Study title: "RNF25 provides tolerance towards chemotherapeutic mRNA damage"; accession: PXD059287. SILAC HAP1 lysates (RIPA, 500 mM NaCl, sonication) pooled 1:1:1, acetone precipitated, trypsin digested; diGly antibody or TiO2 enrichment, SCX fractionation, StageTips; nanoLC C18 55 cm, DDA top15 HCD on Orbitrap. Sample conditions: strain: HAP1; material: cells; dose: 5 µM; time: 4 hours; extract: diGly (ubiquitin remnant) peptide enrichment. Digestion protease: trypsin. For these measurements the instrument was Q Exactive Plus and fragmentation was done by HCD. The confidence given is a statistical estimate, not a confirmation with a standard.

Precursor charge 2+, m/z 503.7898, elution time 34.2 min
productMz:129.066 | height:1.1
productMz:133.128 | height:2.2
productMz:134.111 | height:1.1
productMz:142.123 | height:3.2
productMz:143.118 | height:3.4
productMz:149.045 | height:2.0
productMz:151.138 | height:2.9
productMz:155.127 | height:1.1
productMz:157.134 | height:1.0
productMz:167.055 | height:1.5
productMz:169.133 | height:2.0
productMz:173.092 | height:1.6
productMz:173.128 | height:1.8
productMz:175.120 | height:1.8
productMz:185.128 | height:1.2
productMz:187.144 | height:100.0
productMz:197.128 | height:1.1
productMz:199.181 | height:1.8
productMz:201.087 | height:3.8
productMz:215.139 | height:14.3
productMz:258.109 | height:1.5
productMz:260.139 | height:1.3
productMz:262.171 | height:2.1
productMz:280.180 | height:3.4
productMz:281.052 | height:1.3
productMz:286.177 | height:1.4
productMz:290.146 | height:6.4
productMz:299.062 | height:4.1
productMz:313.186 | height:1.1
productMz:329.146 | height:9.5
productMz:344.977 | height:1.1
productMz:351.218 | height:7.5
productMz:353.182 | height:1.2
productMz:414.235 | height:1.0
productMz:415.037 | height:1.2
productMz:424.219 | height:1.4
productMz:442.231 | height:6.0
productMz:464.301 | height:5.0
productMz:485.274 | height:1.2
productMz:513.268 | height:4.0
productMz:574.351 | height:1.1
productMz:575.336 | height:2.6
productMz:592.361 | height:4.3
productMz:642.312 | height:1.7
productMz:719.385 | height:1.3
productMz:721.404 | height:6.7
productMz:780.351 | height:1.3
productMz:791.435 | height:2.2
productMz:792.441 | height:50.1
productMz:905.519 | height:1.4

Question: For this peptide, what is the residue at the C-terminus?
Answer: K, lysine.

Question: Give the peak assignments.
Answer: y1 = 151.138, y2 = 280.180, y3 = 351.218, y4 = 464.301, y5 = 592.361, y6 = 721.404, y7 = 792.441, y8 = 905.519, b2 = 215.139, b3 = 286.177, y1-H2O = 133.128, y1-NH3 = 134.111, y2-H2O = 262.171, y5-H2O = 574.351, y5-NH3 = 575.336, b2-H2O = 197.128, a2 = 187.144, int IA-CO = 157.134, int AE-CO = 173.092, int IA = 185.128, int AE = 201.087, int EQ = 258.109, int QLA = 313.186, int AEQ = 329.146, int IAEQ = 442.231

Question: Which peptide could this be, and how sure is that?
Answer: TIAEQLAEK[+4.0251] [0.99]

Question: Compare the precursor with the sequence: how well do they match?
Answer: Calculated m/z: 503.7895; error: +0.6 ppm.

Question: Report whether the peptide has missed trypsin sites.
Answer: No.

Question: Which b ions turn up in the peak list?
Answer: b2 and b3.

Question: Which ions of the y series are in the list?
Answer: y1, y2, y3, y4, y5, y6, y7 and y8.